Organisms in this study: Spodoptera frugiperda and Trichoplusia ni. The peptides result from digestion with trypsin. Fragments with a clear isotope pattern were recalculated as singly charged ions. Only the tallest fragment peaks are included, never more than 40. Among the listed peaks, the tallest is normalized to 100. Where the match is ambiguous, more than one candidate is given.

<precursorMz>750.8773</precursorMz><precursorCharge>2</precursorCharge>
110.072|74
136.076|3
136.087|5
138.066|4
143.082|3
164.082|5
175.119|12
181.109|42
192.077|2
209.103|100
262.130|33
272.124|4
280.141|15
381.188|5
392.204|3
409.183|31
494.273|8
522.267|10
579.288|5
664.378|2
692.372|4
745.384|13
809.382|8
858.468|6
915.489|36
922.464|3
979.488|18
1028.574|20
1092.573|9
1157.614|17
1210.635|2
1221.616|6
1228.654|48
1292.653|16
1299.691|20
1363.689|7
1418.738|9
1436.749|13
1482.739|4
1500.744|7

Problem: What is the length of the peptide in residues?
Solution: Number of residues: 14.

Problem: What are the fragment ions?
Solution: 175.119: y1, 809.382: y7, 922.464: y8, 979.488: y9, 1092.573: y10, 1221.616: y11, 1292.653: y12, 1363.689: y13, 209.103: b2, 280.141: b3, 409.183: b4, 522.267: b5, 579.288: b6, 692.372: b7, 745.384: y7-CH4SO, 858.468: y8-CH4SO, 915.489: y9-CH4SO, 1028.574: y10-CH4SO, 1157.614: y11-CH4SO, 1228.654: y12-CH4SO, 1299.691: y13-CH4SO, 262.130: b3-H2O, 181.109: a2, 381.188: a4, 494.273: a5, 664.378: a7, 1500.744: precursor, 143.082: internal-AA, 272.124: internal-AAE, 110.072: imm H

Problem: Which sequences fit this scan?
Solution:
  HAAEIGLGTSLM[+15.9949]ER [99%]

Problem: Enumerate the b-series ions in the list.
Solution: b2, b3, b4, b5, b6 and b7.

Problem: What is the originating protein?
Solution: RNA helicase (LOC118275766, A0A9R0DQG3, Spodoptera frugiperda), residues 617 to 630 (shared; other genes: 1).